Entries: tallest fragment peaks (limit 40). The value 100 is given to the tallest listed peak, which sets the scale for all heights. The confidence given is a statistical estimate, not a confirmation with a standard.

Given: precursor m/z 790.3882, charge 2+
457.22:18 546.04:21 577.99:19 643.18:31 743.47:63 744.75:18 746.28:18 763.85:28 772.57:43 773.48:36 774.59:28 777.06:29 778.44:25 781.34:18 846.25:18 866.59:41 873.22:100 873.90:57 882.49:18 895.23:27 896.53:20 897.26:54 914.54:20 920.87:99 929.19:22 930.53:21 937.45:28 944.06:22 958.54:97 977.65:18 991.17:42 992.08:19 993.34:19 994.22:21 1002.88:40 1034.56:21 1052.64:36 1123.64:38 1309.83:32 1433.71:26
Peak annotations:
b4	457.22
b6	643.18
a7	778.44
prec-H2O(2+)	781.34
y8	937.45
b9	1034.56
y9	1052.64
y10	1123.64
y12	1309.83
b13	1433.71
Likeliest peptide: (+26)-IMDAADYEVSQAIK
Probability correct: 0.70
Other candidates: none in contention
Precursor neutral mass: 1578.762 Da

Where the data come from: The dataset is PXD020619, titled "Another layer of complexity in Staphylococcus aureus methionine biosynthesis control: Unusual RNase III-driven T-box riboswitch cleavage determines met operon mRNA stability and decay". Species: Staphylococcus aureus subsp. aureus str. Newman. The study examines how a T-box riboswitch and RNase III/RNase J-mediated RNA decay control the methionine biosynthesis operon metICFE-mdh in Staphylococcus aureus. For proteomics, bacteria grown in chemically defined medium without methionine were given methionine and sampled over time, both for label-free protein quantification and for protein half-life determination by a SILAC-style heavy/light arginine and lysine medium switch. The sample: strain: Newman; material: cells; medium: chemically defined medium without methionine; treatment: methionine addition after methionine deprivation; dose: 10 mM methionine; time: 240 min after methionine addition; method: Orbitrap Elite, label-free. Digested with trypsin. Peptides were fragmented with CID. Low-resolution MS/MS; allow 0.5 m/z on fragment masses.